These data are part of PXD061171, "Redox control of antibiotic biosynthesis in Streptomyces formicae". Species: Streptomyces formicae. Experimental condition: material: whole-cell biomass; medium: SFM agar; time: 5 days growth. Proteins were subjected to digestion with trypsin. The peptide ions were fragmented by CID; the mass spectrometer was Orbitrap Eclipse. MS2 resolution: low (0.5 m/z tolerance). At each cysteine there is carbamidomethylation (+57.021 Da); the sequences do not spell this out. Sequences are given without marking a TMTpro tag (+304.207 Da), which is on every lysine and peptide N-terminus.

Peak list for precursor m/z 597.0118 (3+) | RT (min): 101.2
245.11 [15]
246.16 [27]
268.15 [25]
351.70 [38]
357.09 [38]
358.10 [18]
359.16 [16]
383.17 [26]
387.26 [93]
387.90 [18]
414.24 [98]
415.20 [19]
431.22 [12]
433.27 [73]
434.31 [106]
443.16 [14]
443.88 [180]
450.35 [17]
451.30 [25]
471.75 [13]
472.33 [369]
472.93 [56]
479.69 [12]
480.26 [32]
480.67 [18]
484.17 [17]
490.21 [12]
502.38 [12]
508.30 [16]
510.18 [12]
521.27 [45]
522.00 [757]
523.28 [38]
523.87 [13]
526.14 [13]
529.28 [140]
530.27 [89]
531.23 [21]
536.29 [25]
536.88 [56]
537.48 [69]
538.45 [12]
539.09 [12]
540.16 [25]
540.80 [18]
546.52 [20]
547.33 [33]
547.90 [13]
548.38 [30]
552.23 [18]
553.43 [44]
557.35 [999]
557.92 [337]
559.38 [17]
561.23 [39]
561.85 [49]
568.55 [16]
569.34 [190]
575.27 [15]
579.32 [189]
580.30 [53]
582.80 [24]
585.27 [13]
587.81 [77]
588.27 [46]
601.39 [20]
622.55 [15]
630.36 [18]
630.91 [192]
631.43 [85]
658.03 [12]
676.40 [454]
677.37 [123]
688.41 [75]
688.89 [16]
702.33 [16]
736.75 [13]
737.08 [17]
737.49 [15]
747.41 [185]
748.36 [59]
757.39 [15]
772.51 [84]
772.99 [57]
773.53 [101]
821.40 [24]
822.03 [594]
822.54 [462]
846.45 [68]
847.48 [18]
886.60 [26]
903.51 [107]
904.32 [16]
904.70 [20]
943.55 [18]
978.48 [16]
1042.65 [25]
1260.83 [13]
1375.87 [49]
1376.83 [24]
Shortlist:
#1 LNVAALGVAFDPAVQ | fairly confident
PTMs: only the fixed ones; Elemental formula: C76[13C]7H134N18[15N]2O23; Precursor error: +1.6 ppm; Bonds covered: 10 of 14; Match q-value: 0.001; From protein: Outer membrane stress sensor protease DegS (KY5_2774, A0A291Q840); Protein positions: 881-895; Neutral mass: 1788.014 Da; Specificity: one end was not made by the enzyme
Labelled peaks:
mz,ion
246.16,y2
414.24,y4
529.28,y5
676.40,y6
747.41,y7
846.45,y8
903.51,y9
631.43,b3
773.53,b5
387.26,b5++
886.60,b6
443.88,b6++
472.33,b7++
1042.65,b8
522.00,b8++
557.35,b9++
630.91,b10++
1375.87,b11
688.41,b11++
772.51,b13++
822.03,b14++
415.20,y4 isotope
677.37,y6 isotope
748.36,y7 isotope
847.48,y8 isotope
904.32,y9 isotope
1376.83,b11 isotope